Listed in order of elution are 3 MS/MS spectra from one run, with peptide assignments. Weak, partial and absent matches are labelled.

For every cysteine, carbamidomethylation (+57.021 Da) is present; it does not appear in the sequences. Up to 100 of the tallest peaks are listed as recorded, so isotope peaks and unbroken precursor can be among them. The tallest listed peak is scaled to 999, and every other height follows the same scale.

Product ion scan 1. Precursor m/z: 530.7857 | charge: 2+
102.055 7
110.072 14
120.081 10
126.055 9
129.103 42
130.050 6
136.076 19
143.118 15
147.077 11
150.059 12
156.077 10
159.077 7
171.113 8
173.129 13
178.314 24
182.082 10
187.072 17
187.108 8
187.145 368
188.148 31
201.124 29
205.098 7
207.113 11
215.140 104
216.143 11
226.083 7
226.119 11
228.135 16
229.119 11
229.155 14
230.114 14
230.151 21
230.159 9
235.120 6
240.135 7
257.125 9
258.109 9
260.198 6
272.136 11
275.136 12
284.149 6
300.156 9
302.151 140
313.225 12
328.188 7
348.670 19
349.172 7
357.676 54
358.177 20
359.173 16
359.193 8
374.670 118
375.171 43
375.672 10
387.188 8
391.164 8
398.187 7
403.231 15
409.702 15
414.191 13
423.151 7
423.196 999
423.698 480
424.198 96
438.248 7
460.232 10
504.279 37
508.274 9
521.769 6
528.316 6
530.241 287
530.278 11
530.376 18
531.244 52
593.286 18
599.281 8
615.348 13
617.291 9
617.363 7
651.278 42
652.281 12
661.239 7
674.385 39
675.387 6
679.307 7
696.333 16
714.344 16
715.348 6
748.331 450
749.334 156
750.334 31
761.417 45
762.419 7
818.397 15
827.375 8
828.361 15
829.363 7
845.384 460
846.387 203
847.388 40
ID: ADLSGITKQQ
Estimated probability: 90%
Precursor error: +0.8 ppm | Backbone bonds with an ion: 8 of 9 | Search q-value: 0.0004 | Organism: Homo sapiens
Interpreted peaks: 130.050: y1-NH3 | 147.077: y1 | 159.077: a2 | 187.072: b2 | 257.125: y2-H2O | 258.109: y2-NH3 | 275.136: y2 | 300.156: b3 | 359.193: a4 | 387.188: b4 | 403.231: y3 | 504.279: y4 | 617.363: y5 | 674.385: y6 | 675.387: y6 isotope | 761.417: y7 | 762.419: y7 isotope

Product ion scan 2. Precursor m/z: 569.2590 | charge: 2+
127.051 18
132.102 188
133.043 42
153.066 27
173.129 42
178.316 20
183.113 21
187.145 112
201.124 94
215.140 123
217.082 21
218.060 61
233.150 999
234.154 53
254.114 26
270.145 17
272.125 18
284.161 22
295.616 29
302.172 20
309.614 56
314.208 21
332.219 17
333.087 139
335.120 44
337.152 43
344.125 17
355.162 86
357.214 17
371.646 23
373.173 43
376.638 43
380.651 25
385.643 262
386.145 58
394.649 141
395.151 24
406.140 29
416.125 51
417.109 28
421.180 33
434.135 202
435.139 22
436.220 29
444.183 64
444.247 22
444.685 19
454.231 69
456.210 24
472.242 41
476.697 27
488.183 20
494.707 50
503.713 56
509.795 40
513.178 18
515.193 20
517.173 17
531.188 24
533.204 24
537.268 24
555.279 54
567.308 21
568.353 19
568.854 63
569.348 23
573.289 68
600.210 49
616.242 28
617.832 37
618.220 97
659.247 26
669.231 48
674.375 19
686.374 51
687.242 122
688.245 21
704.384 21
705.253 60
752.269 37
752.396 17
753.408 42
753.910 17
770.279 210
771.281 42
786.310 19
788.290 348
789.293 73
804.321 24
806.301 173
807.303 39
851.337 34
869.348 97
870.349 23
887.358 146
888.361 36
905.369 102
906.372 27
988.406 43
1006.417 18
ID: CGDTPSSTVTL
Estimated probability: 99%
Precursor error: +1.3 ppm | Backbone bonds with an ion: 9 of 10 | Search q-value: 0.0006
Interpreted peaks: 132.102: y1 | 133.043: a1 | 173.129: internal-TV-CO | 183.113: internal-TV-H2O | 201.124: internal-TV | 215.140: y2-H2O | 217.082: internal-DT | 218.060: b2 | 233.150: y2 | 234.154: y2 isotope | 254.114: internal-PSS-H2O | 272.125: internal-PSS | 284.161: internal-TVT-H2O | 302.172: internal-TVT | 314.208: y3-H2O | 332.219: y3 | 333.087: b3 | 373.173: internal-TPSS | 406.140: a4 | 416.125: b4-H2O | 434.135: b4 | 435.139: b4 isotope | 472.242: internal-PSSTV | 513.178: b5-H2O | 531.188: b5 | 573.289: internal-PSSTVT | 600.210: b6-H2O | 618.220: b6 | 686.374: y7-H2O | 687.242: b7-H2O | 688.245: b7-H2O isotope | 704.384: y7 | 705.253: b7 | 788.290: b8-H2O | 789.293: b8-H2O isotope | 806.301: b8 | 807.303: b8 isotope | 887.358: b9-H2O | 888.361: b9-H2O isotope | 905.369: b9 | 906.372: b9 isotope | 988.406: b10-H2O | 1006.417: b10

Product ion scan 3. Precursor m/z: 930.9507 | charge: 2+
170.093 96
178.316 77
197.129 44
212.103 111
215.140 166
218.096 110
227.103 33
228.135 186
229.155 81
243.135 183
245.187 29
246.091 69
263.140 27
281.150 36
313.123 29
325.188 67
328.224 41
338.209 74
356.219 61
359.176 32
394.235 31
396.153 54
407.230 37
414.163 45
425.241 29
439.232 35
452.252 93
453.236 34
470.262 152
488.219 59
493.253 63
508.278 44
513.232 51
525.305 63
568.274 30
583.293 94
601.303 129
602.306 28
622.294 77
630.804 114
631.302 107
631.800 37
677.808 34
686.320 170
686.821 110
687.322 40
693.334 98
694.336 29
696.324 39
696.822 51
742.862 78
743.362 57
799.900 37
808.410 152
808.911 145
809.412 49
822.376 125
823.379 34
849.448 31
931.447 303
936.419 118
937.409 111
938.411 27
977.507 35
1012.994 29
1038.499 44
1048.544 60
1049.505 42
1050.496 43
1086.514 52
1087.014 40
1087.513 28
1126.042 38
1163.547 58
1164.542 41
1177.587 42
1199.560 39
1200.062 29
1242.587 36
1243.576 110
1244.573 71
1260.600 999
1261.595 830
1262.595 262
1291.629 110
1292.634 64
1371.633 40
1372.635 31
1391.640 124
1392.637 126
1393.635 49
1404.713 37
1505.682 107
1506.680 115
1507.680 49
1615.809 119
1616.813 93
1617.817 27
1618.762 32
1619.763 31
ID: unknown

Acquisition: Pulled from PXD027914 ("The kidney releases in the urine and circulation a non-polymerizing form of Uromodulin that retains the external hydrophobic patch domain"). The sample was sourced from Homo sapiens. Experimental condition: method: Orbitrap Fusion Lumos, chymotrypsin digest, EThcD. The digest was prepared with chymotrypsin. Fragmentation: HCD.